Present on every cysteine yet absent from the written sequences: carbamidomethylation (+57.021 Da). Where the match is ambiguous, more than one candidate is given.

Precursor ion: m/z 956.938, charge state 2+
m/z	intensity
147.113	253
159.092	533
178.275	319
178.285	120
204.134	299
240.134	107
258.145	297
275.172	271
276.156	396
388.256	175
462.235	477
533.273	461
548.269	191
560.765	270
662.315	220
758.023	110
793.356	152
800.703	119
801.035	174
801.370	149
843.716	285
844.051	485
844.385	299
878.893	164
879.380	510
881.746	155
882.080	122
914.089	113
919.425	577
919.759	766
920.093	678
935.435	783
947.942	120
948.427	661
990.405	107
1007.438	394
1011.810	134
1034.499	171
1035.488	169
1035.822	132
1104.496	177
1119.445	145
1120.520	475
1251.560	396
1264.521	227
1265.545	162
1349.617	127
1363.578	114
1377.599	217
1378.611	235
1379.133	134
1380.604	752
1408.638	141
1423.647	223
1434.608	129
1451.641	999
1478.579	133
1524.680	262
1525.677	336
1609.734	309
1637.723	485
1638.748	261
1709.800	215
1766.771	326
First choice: (+43.01)-ICQRYDQLMEAWEK (confidence 0.75); alternatively another sequence or form (confidence 0.25)
Ion assignments:
- 147.113: y1
- 276.156: y2
- 462.235: y3
- 533.273: y4
- 662.315: y5
- 793.356: y6
- 1034.499: y8
- 878.893: y13^2
- 879.380: b6
- 1007.438: b7
- 1120.520: b8
- 560.765: b8^2
- 1251.560: b9
- 1380.604: b10
- 1451.641: b11
- 1637.723: b12
- 1766.771: b13
- 258.145: y2-H2O
- 990.405: b7-NH3
- 1363.578: b10-NH3
- 1434.608: b11-NH3
- 1423.647: a11
- 1609.734: a12
- 947.942: parent-H2O^2
- 948.427: parent-NH3^2
- 159.092: imm W

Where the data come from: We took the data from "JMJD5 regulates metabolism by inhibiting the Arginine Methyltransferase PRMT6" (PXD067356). The study covers Homo sapiens and Mus musculus. Conditions of this sample: genotype: JMJD5 wild type. For digestion, trypsin was used. Acquisition details: instrument Orbitrap Fusion Lumos, fragmentation HCD.